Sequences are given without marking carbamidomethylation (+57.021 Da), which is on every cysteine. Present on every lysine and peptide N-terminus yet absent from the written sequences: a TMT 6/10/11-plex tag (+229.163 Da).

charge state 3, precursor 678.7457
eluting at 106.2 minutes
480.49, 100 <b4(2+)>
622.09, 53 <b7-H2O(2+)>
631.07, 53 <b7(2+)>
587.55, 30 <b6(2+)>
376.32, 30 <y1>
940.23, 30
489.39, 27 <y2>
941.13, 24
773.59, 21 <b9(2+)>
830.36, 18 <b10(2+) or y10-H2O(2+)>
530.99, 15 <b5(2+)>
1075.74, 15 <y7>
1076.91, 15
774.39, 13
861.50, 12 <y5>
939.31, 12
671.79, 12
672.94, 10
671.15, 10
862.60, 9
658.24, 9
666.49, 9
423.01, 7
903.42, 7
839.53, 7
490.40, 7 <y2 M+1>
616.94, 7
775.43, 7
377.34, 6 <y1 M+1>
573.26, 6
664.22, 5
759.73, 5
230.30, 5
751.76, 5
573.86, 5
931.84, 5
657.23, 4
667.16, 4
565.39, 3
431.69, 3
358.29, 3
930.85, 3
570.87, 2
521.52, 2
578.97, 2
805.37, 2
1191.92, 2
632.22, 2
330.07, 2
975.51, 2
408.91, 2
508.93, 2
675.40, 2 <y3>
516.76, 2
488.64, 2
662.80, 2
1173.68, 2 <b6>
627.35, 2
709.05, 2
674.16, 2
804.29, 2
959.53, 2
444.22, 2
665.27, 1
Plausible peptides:
- QKEDTLSVWLK (prob. 99%)
Formula: C85[13C]12H159N18[15N]3O25 | Precursor mass error: +1.1 ppm | Matched intensity: 58% | Protein match: Eukaryotic translation initiation factor 4E type (PAPYR_12485, A0ABQ8U1T4) | Protein positions: 124-134 | Organism: Paratrimastix pyriformis | Residues the ladder does not order: Q1-D4

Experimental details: Taxon: Paratrimastix pyriformis. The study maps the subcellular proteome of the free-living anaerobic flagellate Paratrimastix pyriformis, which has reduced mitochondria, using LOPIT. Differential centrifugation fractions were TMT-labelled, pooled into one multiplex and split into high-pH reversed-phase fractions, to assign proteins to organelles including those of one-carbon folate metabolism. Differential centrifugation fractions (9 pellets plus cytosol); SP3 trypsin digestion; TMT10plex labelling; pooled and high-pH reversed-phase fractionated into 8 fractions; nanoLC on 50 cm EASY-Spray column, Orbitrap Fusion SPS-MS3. Sample details: material: cells; tmt channels: differential centrifugation subcellular fractions (LOPIT). Cleaved with trypsin. These are CID spectra acquired on Orbitrap Fusion. The fragment scans are low resolution (about ±0.5 m/z).